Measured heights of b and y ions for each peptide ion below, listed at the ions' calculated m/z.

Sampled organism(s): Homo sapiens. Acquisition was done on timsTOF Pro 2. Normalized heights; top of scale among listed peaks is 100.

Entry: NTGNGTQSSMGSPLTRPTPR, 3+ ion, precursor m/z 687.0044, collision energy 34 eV
pic 387.162 / 87 <b4>;
pic 541.309 / 23 <y10++>;
pic 606.830 / 73 <y11++>;
pic 650.346 / 63 <y12++>;
pic 693.862 / 74 <y13++>;
pic 757.891 / 86 <y14++>;
pic 808.415 / 93 <y15++>;
pic 836.925 / 72 <y16++>;
pic 893.947 / 49 <y17++>;
pic 922.458 / 100 <y18++>;
pic 937.558 / 58 <y8>

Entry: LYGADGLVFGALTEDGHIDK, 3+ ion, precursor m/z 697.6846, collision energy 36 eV
pic 277.155 / 99 <b2>;
pic 512.283 / 39 <y4>;
pic 569.304 / 54 <y5>;
pic 577.262 / 35 <b6>;
pic 578.286 / 95 <y11++>;
pic 651.820 / 100 <y12++>;
pic 684.331 / 73 <y6>;
pic 690.346 / 35 <b7>;
pic 789.414 / 36 <b8>;
pic 813.374 / 55 <y7>;
pic 914.421 / 21 <y8>;
pic 915.457 / 55 <b18++>;
pic 993.504 / 56 <b10>;
pic 1027.505 / 68 <y9>;
pic 1098.543 / 45 <y10>;
pic 1155.564 / 42 <y11>;
pic 1302.632 / 76 <y12>;
pic 1401.701 / 56 <y13>

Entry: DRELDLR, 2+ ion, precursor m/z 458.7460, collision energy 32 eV
pic 272.135 / 8 <b2>;
pic 288.203 / 57 <y2>;
pic 401.178 / 13 <b3>;
pic 403.230 / 10 <y3>;
pic 514.262 / 60 <b4>;
pic 516.314 / 11 <y4>;
pic 629.289 / 100 <b5>;
pic 645.357 / 28 <y5>;
pic 742.373 / 20 <b6>

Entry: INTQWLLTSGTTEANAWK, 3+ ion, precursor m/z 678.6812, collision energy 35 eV
pic 228.134 / 43 <b2>;
pic 329.182 / 36 <b3>;
pic 333.192 / 40 <y2>;
pic 457.241 / 40 <b4>;
pic 518.272 / 43 <y4>;
pic 589.309 / 43 <y5>;
pic 643.320 / 54 <b5>;
pic 718.352 / 59 <y6>;
pic 756.404 / 100 <b6>;
pic 819.400 / 44 <y7>;
pic 869.488 / 30 <b7>;
pic 920.447 / 16 <y8>;
pic 977.469 / 29 <y9>;
pic 1064.501 / 26 <y10>;
pic 1165.548 / 5 <y11>;
pic 1278.632 / 5 <y12>

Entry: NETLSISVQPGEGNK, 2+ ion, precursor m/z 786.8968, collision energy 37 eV
pic 244.093 / 100 <b2>;
pic 318.177 / 59 <y3>;
pic 345.140 / 57 <b3>;
pic 447.220 / 55 <y4>;
pic 458.225 / 49 <b4>;
pic 545.257 / 35 <b5>;
pic 601.294 / 80 <y6>;
pic 658.341 / 69 <b6>;
pic 729.353 / 38 <y7>;
pic 745.373 / 67 <b7>;
pic 828.421 / 77 <y8>;
pic 915.453 / 34 <y9>;
pic 1028.537 / 42 <y10>;
pic 1115.569 / 8 <y11>;
pic 1228.653 / 54 <y12>;
pic 1329.701 / 64 <y13>

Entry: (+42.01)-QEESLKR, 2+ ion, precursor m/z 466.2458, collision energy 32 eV
pic 303.214 / 88 <y2>;
pic 416.298 / 100 <y3>;
pic 503.330 / 89 <y4>;
pic 629.278 / 91 <b5>;
pic 632.373 / 43 <y5>;
pic 757.373 / 88 <b6>;
pic 761.415 / 57 <y6>

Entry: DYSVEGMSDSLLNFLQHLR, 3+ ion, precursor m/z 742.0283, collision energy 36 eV
pic 279.098 / 64 <b2>;
pic 425.262 / 67 <y3>;
pic 465.198 / 100 <b4>;
pic 553.320 / 66 <y4>;
pic 651.262 / 49 <b6>;
pic 666.405 / 42 <y5>;
pic 678.375 / 71 <y11++>;
pic 721.891 / 75 <y12++>;
pic 787.411 / 93 <y13++>;
pic 813.473 / 59 <y6>;
pic 815.922 / 68 <y14++>;
pic 880.443 / 63 <y15++>;
pic 927.516 / 48 <y7>;
pic 929.978 / 56 <y16++>;
pic 973.494 / 95 <y17++>;
pic 1040.600 / 18 <y8>;
pic 1153.684 / 50 <y9>;
pic 1240.716 / 31 <y10>;
pic 1442.775 / 54 <y12>

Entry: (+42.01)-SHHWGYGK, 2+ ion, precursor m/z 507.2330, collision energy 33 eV
pic 367.198 / 18 <y3>;
pic 404.168 / 40 <b3>;
pic 424.219 / 46 <y4>;
pic 590.247 / 97 <b4>;
pic 610.298 / 80 <y5>;
pic 647.268 / 100 <b5>;
pic 747.357 / 37 <y6>;
pic 867.353 / 56 <b7>